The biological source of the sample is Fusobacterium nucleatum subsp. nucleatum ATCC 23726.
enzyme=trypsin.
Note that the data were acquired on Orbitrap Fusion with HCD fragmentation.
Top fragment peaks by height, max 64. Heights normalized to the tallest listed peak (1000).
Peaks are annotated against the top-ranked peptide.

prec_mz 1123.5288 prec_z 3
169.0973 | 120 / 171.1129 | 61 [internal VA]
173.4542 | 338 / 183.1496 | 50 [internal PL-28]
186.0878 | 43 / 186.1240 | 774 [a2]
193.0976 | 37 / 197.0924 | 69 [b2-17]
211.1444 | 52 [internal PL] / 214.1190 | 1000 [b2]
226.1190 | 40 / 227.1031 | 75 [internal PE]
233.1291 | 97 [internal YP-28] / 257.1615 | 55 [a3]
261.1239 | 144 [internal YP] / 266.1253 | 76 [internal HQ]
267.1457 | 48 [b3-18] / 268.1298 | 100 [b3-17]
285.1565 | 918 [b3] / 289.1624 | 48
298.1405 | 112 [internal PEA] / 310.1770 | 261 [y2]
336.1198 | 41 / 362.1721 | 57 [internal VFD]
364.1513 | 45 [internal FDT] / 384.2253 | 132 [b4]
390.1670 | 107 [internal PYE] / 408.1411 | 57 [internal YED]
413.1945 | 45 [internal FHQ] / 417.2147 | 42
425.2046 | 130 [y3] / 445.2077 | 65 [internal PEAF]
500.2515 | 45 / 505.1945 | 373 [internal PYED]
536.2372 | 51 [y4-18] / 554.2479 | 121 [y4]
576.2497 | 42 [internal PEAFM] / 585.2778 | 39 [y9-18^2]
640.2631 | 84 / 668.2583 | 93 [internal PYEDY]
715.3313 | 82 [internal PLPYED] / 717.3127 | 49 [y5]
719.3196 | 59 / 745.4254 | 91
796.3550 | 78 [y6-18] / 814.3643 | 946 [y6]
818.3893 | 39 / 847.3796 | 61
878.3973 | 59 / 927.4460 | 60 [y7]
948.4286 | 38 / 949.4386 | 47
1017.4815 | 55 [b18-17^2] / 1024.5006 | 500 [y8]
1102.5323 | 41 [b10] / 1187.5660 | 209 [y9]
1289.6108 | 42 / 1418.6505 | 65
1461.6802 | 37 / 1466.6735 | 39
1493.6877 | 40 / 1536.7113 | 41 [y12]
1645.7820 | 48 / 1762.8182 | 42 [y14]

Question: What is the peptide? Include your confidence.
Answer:
#1 NVAVFDTAFHQTM(ox)KPEAFMYPLPYEDYK (prob. 0.98)

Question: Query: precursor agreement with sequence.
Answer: The calculated m/z comes out at 1123.5263, for an error of +2.3 ppm.